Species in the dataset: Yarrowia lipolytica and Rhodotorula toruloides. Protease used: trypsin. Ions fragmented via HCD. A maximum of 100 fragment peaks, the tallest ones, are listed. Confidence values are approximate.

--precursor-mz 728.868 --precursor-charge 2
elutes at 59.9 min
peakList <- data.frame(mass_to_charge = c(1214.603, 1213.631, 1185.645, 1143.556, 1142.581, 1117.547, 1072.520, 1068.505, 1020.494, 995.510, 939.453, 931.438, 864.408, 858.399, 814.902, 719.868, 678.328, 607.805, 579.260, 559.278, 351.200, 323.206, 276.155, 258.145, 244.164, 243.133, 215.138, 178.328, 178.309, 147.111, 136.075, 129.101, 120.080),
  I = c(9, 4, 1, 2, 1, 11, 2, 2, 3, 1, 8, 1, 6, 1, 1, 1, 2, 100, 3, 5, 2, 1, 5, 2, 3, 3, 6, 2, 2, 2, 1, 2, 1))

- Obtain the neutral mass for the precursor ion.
  In daltons, 1455.721, from (m/z − 1.00728) × 2.

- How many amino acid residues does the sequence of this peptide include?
  The peptide has 13 residues.

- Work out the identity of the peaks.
  y1 +K = 147.111, y2 +E = 276.155, y5 +TSD = 579.260, y6 +V = 678.328, y7 +W = 864.408, y9 +GV = 1020.494, y10 +P = 1117.547, y10^2 = 559.278, y11 +P = 1214.603, y11^2 = 607.805, b2 +EL = 243.133, y1-H2O = 129.101, y2-H2O = 258.145, a2 = 215.138, parent-H2O^2 = 719.868, internal PPGV = 351.200

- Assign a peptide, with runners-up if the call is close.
  * ELPPGVWVTSDEK, almost certain

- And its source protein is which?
  HIT-like domain-containing protein (AAT19DRAFT_10224, A0A2T0A033, Rhodotorula toruloides), residues 84 to 96; the same sequence is also encoded elsewhere (other genes: 3).

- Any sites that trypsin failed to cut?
  Zero.